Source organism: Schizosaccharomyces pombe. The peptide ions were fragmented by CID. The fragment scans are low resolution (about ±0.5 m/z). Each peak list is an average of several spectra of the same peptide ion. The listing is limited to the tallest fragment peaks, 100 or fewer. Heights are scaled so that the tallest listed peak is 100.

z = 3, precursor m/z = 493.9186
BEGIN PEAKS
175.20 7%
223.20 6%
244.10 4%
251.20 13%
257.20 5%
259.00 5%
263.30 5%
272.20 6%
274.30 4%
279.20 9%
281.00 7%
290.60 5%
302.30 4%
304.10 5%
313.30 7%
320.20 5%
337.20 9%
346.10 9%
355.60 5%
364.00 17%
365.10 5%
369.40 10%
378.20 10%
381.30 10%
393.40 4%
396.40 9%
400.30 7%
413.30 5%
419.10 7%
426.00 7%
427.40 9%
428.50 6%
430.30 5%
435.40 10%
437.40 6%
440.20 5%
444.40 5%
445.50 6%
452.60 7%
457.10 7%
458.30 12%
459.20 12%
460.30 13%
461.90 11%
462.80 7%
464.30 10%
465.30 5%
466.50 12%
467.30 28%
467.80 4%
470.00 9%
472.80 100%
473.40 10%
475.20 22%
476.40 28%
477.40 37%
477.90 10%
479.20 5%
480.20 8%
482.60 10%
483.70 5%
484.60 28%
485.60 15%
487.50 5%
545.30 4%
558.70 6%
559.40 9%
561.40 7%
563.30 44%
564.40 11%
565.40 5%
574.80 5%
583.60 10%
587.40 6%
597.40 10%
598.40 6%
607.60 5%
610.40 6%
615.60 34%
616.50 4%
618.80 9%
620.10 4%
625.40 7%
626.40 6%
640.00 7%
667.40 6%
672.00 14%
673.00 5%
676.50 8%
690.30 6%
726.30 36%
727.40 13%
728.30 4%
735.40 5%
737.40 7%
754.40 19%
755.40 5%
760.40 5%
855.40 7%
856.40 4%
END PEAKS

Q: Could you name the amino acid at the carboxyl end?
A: K (lysine).

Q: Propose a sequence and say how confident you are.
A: HLLNM[Oxidation]EYYRPK
Reliability: firm, 99%

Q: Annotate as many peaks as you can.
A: [(244.10, "y2"), (251.20, "b2"), (346.10, "b3-H2O"), (364.00, "y5++ or b3"), (400.30, "y3"), (459.20, "b7++"), (460.30, "b4-H2O"), (563.30, "y4"), (564.40, "y4 isotope"), (615.60, "y9++"), (618.80, "b9++"), (625.40, "b5"), (672.00, "y10++"), (726.30, "y5"), (727.40, "y5 isotope"), (754.40, "b6"), (755.40, "b6 isotope"), (855.40, "y6"), (856.40, "y6 isotope")]

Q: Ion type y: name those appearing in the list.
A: y2, y3, y4, y5, y6, y9 and y10.